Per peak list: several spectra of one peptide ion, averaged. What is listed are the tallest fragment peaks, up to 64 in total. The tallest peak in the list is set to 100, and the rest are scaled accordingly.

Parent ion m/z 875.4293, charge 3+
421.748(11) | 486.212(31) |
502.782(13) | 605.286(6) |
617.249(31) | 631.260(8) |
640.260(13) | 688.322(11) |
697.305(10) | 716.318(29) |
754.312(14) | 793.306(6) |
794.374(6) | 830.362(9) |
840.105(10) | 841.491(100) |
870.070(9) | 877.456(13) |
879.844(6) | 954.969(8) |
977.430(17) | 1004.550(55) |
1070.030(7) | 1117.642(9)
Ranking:
1) DIQEMVNFC(+57.02)AANNIYPEIEIIK - good
PTMs: carbamidomethylation on C9
Molecular formula: C116H182N28O37S2
Calculated mass: 2623.2662 Da
Cleavages seen: 8 of 21
Annotation:
421.748(11) [unknown] | 486.212(31) [b4] |
502.782(13) [y8 2+] | 605.286(6) [unknown] |
617.249(31) [b5] | 631.260(8) [unknown] |
640.260(13) [unknown] | 688.322(11) [a6] |
697.305(10) [unknown] | 716.318(29) [b6] |
754.312(14) [unknown] | 793.306(6) [unknown] |
794.374(6) [unknown] | 830.362(9) [b7] |
840.105(10) [unknown] | 841.491(100) [y7] |
870.070(9) [unknown] | 877.456(13) [unknown] |
879.844(6) [unknown] | 954.969(8) [y16 2+] |
977.430(17) [b8] | 1004.550(55) [y8] |
1070.030(7) [y18 2+] | 1117.642(9) [y9]

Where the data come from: Sample source (organism): Zea mays. Fragment ions were generated by CID.